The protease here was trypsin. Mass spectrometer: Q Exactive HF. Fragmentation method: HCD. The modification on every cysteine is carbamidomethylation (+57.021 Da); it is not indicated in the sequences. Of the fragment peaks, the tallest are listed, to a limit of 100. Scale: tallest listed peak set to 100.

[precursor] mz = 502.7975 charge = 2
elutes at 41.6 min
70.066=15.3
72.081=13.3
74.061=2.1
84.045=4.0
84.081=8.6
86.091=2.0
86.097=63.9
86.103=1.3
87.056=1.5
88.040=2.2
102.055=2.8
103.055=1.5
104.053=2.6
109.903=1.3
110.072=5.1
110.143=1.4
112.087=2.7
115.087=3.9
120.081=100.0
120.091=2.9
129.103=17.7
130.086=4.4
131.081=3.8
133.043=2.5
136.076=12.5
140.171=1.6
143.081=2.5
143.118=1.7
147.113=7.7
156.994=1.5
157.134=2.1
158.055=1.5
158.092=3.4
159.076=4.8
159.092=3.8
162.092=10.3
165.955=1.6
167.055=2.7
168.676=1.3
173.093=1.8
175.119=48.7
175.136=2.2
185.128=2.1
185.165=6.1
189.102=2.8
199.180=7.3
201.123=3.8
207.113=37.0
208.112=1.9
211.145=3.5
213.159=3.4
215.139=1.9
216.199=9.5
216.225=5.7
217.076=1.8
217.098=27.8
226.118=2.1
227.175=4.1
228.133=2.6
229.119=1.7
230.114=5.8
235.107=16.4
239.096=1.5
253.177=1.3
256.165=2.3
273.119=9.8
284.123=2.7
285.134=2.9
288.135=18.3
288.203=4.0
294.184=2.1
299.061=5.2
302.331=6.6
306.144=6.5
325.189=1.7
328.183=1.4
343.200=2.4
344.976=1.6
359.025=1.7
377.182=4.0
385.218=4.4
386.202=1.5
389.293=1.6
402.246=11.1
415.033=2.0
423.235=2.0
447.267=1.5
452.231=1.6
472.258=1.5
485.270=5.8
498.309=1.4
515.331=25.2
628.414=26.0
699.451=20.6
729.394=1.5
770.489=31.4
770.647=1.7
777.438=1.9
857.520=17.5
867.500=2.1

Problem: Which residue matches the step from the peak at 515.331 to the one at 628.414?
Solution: gap=113.083; residue=leucine or isoleucine (L/I); residue mass=113.084

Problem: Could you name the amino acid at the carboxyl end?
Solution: R = arginine.

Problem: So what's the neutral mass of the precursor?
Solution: 1003.580 Da, where the mass equals 2 times (m/z − 1.00728).

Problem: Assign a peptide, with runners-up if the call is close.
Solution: {"FSAALLNLR": "99%"}

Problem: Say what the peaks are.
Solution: 120.08 immonium F, 86.10 immonium L/I, 175.12 y1, 207.11 a2, 770.49 y7, 217.10 b2-H2O, 628.41 y5, 515.33 y4, 699.45 y6, 288.14 b3-H2O, 857.52 y8, 235.11 b2, 402.25 y3, 199.18 int. LL-CO, 306.14 b3, 230.11 int. SAA, 159.08 int. SA, 385.22 y3-NH3, 227.18 int. LL, 288.20 y2, 377.18 b4, 115.09 int. AA-CO, 131.08 int. SA-CO, 158.09 y1-NH3, 112.09 immonium R-NH3, 228.13 int. LN, 143.08 int. AA, 343.20 int. SAAL, 256.17 int. AAL, 157.13 int. AL-CO, 185.13 int. AL, 472.26 b5-H2O, 87.06 immonium N